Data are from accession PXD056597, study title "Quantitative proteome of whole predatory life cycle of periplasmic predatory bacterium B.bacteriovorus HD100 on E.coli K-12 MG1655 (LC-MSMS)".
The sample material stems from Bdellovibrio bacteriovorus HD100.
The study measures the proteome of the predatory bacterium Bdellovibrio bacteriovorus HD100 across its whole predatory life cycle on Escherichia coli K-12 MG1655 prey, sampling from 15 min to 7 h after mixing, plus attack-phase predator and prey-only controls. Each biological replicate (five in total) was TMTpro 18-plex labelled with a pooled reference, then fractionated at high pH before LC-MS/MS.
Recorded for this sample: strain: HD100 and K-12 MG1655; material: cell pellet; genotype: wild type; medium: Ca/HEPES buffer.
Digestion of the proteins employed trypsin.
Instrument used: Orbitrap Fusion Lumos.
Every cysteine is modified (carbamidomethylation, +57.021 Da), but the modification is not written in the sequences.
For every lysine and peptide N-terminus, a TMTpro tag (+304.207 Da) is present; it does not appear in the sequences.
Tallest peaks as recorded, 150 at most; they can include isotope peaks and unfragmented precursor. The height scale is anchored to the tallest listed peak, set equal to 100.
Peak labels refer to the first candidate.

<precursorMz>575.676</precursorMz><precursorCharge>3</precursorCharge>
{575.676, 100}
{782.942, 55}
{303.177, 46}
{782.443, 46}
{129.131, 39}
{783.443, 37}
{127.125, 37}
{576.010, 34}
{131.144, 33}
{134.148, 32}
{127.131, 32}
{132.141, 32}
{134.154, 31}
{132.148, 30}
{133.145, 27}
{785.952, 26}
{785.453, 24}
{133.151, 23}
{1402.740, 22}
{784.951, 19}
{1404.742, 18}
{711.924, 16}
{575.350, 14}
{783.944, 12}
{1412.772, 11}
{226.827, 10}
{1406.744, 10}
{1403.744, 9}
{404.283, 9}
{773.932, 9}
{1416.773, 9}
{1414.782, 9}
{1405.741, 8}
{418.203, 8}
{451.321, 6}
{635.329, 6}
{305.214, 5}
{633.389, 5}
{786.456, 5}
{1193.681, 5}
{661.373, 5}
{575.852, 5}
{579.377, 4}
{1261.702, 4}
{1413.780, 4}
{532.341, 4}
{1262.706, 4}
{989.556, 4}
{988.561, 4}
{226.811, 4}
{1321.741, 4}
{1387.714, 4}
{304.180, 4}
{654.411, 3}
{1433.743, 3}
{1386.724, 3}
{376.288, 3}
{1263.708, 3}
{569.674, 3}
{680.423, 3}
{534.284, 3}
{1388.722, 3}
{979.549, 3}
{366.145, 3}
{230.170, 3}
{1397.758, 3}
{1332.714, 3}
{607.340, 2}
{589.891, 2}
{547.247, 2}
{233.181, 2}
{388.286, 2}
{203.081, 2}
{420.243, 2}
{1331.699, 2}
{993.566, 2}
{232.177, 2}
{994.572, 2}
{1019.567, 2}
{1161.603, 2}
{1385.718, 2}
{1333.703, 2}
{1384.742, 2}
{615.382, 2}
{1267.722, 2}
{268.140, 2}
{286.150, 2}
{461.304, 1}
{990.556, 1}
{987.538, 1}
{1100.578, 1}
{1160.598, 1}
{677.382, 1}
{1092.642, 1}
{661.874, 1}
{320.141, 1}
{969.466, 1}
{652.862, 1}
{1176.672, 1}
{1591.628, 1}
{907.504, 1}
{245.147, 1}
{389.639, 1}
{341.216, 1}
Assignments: 303.177 -> y3, 418.203 -> y4, 547.247 -> y5, 979.549 -> y6, 1092.642 -> y7, 1193.681 -> y8, 1321.741 -> y9, 661.373 -> y9 2+, 404.283 -> b1, 532.341 -> b2, 633.389 -> b3, 589.891 -> b5 2+, 654.411 -> b6 2+, 711.924 -> b7 2+, 286.150 -> y3-NH3, 652.862 -> y9-NH3 2+, 615.382 -> b3-H2O, 376.288 -> a1, 569.674 -> prec-H2O 3+, 575.676 -> prec 3+, 677.382 -> internal KED, 305.214 -> tag ion, 127.125 -> tag reporter, 127.131 -> tag reporter, 129.131 -> tag reporter, 131.144 -> tag reporter, 132.141 -> tag reporter, 132.148 -> tag reporter, 133.145 -> tag reporter, 133.151 -> tag reporter, 134.148 -> tag reporter, 134.154 -> tag reporter, 304.180 -> y3 isotope, 576.010 -> prec 3+ isotope, 661.874 -> y9 2+ isotope
Plausible peptides:
1. VQTIKEDGAR 99%
Modified residues: only the fixed ones | Elemental formula: C62[13C]14H131N17[15N]4O23 | Monoisotopic mass: 1724.0078 Da | Explained intensity: 55% | Cleavages seen: 7 of 9 | Protein's organism: Bdellovibrio bacteriovorus | Precursor neutral mass: 1724.006 Da